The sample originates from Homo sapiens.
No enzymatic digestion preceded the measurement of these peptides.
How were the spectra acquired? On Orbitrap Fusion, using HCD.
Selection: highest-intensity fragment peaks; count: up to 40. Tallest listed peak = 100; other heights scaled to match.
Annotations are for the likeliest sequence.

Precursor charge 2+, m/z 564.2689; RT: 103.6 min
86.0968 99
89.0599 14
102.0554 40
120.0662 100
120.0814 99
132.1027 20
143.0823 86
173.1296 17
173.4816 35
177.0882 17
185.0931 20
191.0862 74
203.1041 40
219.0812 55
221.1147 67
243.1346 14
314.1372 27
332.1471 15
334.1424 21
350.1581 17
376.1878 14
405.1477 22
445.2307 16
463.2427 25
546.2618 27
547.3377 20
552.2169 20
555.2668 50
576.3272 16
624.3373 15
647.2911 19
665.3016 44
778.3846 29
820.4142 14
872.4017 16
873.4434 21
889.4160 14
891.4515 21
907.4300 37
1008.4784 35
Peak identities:
120.0662: y1
221.1147: y2
350.1581: y3
463.2427: y4
576.3272: y5
219.0812: b2
405.1477: b4
552.2169: b5
665.3016: b6
778.3846: b7
907.4300: b8
1008.4784: b9
102.0554: y1-H2O
203.1041: y2-H2O
332.1471: y3-H2O
445.2307: y4-H2O
820.4142: y7-H2O
891.4515: y8-H2O
647.2911: b6-H2O
889.4160: b8-H2O
191.0862: a2
555.2668: prec-H2O++
243.1346: internal-LE
334.1424: internal-ADF
376.1878: internal-DFL
86.0968: imm. L/I
120.0814: imm. F
Ranked matches:
- SMADFLLETT - high, 99%
Molecular formula: C49H78N10O18S | Monoisotopic mass: 1126.5216 Da | Precursor mass error: +1.4 ppm | Intensity explained: 75% | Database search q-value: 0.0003 | Taxon: Homo sapiens | Observed mass: 1126.523 Da | Order not shown by the fragments: S1-M2, A3-D4